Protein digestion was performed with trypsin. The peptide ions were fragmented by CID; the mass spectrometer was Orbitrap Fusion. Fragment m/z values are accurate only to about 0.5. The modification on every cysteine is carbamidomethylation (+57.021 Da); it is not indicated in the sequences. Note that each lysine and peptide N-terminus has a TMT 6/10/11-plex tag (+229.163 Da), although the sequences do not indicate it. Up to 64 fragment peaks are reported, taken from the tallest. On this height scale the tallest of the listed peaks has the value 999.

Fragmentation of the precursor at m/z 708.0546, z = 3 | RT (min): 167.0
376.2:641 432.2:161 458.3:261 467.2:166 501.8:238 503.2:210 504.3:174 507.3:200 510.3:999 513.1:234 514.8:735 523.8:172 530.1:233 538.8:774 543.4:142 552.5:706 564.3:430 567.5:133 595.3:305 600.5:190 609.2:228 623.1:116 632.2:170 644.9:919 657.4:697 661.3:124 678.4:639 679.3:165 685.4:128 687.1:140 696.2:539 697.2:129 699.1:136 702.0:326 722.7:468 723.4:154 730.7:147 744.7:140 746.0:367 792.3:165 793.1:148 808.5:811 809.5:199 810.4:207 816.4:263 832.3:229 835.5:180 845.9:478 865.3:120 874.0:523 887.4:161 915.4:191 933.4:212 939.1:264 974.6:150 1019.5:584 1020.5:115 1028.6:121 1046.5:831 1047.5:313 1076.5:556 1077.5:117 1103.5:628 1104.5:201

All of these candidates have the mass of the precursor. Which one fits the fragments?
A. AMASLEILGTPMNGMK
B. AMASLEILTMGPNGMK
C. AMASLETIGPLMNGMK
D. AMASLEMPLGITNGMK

The peptide is AMASLETIGPLMNGMK (C). Ion types: b and y; matched: 11 for A, 9 for B, 18 for C and 9 for D.

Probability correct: 99%
Interpreted peaks:
510.3 → y7++
1046.5 → b8
808.5 → b14++
538.8 → y8++
514.8 → b8-H2O++
552.5 → b9++
657.4 → b11++
376.2 → y1
678.4 → y4
1103.5 → b9
1019.5 → y7
1076.5 → y8
874.0 → b15++
845.9 → y14++
722.7 → b12++
564.3 → y3
702.0 → precursor-H2O+++
1047.5 → b8 M+1
595.3 → y9++
832.3 → b6
933.4 → b7
503.2 → b3
810.4 → y13++
1104.5 → b9 M+1
507.3 → y2
915.4 → b7-H2O
523.8 → b8++
679.3 → y4 M+1
792.3 → y5-NH3
432.2 → b2
543.4 → b9-H2O++
661.3 → y4-NH3
1077.5 → y8 M+1
1020.5 → y7 M+1